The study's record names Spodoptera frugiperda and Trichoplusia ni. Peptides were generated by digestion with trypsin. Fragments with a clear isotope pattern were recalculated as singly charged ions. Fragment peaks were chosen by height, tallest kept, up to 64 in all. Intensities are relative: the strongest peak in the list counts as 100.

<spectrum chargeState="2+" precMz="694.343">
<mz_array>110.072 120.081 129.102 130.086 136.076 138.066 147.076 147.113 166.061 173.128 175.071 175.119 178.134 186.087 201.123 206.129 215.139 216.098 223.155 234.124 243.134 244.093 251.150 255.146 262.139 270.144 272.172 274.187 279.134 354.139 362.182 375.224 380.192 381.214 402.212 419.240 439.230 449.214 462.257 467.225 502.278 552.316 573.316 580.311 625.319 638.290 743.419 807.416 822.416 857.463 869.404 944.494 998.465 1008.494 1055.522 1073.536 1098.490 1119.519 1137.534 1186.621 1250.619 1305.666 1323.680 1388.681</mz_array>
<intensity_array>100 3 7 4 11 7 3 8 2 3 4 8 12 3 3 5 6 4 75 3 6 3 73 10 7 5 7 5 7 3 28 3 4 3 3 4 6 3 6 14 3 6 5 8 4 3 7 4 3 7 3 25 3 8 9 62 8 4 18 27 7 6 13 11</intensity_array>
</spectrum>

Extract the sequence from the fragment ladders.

The precursor appears at m/z 694.343 with charge 2+; its neutral mass is 1386.671 Da.

With water plus a proton (19.018) as the starting point, the y ladder from the C-terminus reads:
y1 175.119: +156.101 = R
y2 272.172: +97.053 = P
y3 419.240: +147.068 = F
y? 807.416: +388.176 = a gap that this step does not resolve
y? 1008.494: +201.078 = maybe N + S; order not shown
y? 1137.534: +129.040 = E
y? 1250.619: +113.085 = L/I
MH+ exceeds the last y ion by 137.06, corresponding to H

b ladder (N-terminus first), start = proton (1.007):
b2 251.150: +250.143 = maybe H + L/I; order not shown
b3 380.192: +129.042 = E
b4 467.225: +87.033 = S
b6 638.290: +171.065 = maybe G + N; order not shown
b8 822.416: +184.126 = maybe A + L/I; order not shown

The complement of y 807.416 lies 114.04 from b 467.225: N
The complement of y 807.416 lies 57.02 from b 638.290: G
The complement of y 419.240 lies 147.03 from b 822.416: M(+15.99)

From these steps alone: HLESNG(184.126 Da)M[+15.9949]FPR. Read L as L or I.

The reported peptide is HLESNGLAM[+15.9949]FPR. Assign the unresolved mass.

LA accounts for the 184.126 gap (calc. 184.121).
Whole peptide: calculated 1386.671 Da, measured 1386.671.

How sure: 99%
Assignments: 110.072 -> H immonium | 223.155 -> a2 | 251.150 -> b2 | 1073.536 -> y10-CH4SO | 362.182 -> b3-H2O | 1186.621 -> y11-CH4SO | 944.494 -> y9-CH4SO | 1137.534 -> y10 | 467.225 -> b4 | 255.146 -> y2-NH3 | 175.119 -> y1 | 1008.494 -> y9 | 272.172 -> y2 | 1250.619 -> y11 | 857.463 -> y8-CH4SO | 743.419 -> y7-CH4SO | 439.230 -> a4 | 215.139 -> int. LE-CO | 243.134 -> int. LE | 573.316 -> y5-CH4SO | 380.192 -> b3 | 419.240 -> y3 | 807.416 -> y7 | 1119.519 -> y10-H2O | 120.081 -> F immonium | 402.212 -> y3-NH3 | 822.416 -> b8 | 502.278 -> y4-CH4SO | 638.290 -> b6 | 449.214 -> b4-H2O